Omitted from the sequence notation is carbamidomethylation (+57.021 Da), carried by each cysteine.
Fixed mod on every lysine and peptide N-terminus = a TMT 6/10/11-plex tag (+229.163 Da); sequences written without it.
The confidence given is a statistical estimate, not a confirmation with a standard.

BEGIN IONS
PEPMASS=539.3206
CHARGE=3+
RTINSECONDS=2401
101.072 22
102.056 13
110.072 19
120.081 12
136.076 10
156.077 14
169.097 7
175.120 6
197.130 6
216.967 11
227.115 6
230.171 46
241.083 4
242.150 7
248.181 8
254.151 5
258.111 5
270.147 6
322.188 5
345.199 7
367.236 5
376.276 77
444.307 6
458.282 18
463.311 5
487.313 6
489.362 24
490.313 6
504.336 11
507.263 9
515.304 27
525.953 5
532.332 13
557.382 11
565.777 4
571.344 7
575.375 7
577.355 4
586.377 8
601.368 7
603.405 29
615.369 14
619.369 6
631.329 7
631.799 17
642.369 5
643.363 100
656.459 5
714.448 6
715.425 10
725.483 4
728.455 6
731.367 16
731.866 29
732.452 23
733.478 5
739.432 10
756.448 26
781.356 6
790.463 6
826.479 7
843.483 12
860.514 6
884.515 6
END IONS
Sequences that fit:
1) DLGQLQENLK (0.99)
Modified residues: only the fixed ones
Formula: C65[13C]8H124N16[15N]2O22
Calculated monoisotopic mass: 1614.9347 Da
Explained intensity: 60%
Order not fixed by the main ion series: none
Assignments: immonium Q at 101.07; immonium E at 102.06; whole tag at 230.17; int. QL at 242.15; int. QE at 258.11; b(1) at 345.20; y(1) at 376.28; b(2) at 458.28; a(3) at 487.31; y(2) at 489.36; b(3) at 515.30; y(3)-NH3 at 586.38; y(3) at 603.41; a(4) at 615.37; b(4) at 643.36; y(4)-H2O at 714.45; y(4)-NH3 at 715.43; a(5) at 728.46; y(4) at 732.45; b(5)-NH3 at 739.43; b(5) at 756.45; y(5)-NH3 at 843.48; y(5) at 860.51; b(6) at 884.52

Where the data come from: Sample source (organism): Rattus norvegicus. Sample conditions: material: adenohypophysis; multiplexed conditions: negative control and GnRH (gonadorelin) treated. Proteolysis was carried out with trypsin. The peptide ions were fragmented by HCD; the mass spectrometer was Q Exactive HF.